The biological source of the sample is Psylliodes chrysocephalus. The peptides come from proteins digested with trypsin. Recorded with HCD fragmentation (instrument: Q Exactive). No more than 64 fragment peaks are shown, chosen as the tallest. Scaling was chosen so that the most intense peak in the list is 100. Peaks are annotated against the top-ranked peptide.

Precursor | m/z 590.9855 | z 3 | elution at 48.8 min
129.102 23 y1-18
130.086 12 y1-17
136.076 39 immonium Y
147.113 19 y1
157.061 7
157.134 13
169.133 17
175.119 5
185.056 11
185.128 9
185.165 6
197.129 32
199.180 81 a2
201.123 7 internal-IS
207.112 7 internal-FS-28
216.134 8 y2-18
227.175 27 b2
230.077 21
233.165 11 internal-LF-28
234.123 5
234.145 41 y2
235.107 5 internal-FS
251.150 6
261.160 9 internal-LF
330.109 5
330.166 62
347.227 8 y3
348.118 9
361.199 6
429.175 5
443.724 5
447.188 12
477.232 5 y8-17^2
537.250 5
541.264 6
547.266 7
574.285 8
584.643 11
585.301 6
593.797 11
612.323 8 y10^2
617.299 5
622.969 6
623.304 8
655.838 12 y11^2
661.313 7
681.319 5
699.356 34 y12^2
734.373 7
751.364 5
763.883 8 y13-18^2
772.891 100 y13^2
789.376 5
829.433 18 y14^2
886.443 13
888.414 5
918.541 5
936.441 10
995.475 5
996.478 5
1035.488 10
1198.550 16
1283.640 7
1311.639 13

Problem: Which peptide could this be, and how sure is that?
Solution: LLFSSPRPESFYISK - high, 99%

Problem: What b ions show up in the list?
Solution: b2.

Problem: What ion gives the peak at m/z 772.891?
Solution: mz=772.891; ion=y13^2; description=the last 13 residues (FSSPRPESFYISK), charge 2+